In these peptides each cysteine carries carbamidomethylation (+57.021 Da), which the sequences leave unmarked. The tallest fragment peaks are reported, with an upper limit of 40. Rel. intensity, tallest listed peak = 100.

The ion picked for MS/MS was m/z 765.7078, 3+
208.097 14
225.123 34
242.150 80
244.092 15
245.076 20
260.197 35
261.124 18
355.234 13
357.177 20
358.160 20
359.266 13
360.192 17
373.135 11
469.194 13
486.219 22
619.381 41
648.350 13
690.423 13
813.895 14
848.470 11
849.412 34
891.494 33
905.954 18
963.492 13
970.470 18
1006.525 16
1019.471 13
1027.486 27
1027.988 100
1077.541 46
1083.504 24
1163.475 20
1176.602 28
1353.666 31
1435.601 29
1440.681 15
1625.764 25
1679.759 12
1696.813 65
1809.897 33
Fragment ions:
260.197	y2
359.266	y3
619.381	y5
690.423	y6
891.494	y8
1006.525	y9
1353.666	y12
1625.764	y15
1696.813	y16
1809.897	y17
1027.486	y19++
242.150	b2
357.177	b3
486.219	b4
225.123	b2-NH3
469.194	b4-NH3
244.092	int QD
245.076	int DE
261.124	int PY
358.160	int DEI
360.192	int PYV
373.135	int QDE
Top hit: LQDEIAANSPDLDSNAPYVLK plus a sodium ion in place of a proton (+21.982 Da), site not determined 0.90
Protein match: Tubulin-specific chaperone A (SMACR_04584, A0A8S9A5S3); Protein positions: 38-58; Organism: Sordaria macrospora

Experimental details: The sample material stems from Sordaria macrospora. Conditions of this sample: strain: R19027 (wild type); genotype: wild type; genome: PRJNA391581; material: mycelium; time: 7 days; medium: BMM liquid medium; method: trypsin digestion, pH 8. Peptides were generated by digestion with trypsin.